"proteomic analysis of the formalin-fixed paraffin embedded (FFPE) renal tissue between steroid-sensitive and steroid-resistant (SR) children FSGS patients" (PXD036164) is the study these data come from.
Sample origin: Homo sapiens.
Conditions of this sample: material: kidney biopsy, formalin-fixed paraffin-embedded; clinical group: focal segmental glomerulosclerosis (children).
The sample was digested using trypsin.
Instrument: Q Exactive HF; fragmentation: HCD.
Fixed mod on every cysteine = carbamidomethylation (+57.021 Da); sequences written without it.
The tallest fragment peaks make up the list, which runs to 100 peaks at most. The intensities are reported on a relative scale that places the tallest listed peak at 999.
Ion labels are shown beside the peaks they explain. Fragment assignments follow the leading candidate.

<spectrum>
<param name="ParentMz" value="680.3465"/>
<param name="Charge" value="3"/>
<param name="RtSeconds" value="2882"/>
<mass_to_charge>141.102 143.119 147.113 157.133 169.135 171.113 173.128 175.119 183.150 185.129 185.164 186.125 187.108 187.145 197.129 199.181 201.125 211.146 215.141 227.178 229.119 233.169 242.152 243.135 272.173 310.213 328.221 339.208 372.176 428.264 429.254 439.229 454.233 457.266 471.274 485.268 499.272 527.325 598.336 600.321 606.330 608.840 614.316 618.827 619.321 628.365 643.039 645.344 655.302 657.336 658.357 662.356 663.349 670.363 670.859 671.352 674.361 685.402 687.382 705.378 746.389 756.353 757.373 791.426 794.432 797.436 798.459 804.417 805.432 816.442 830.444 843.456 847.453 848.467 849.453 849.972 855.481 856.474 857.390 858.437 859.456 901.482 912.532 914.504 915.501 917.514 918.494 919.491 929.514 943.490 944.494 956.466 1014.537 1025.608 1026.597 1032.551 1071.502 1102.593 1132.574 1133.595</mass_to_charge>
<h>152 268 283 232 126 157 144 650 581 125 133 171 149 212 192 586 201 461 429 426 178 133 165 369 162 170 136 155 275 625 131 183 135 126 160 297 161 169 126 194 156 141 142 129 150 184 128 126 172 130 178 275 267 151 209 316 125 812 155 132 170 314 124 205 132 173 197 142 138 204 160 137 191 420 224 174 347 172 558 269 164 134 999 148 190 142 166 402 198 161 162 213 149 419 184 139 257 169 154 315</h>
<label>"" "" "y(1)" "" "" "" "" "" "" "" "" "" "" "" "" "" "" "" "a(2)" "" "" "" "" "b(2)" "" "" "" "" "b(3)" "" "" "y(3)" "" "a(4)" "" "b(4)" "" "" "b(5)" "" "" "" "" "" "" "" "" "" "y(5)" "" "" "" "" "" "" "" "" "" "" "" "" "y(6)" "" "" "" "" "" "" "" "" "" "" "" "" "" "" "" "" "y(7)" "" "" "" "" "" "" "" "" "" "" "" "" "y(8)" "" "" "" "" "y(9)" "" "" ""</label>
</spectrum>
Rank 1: IQ(+0.98)EIIEQLDVTTSEYEK (confidence 90%)
Modified residues: deamidation on Q2
Calculated monoisotopic mass: 2037.9994 Da
Explained intensity: 16%
Species: Homo sapiens
Neutral mass: 2038.018 Da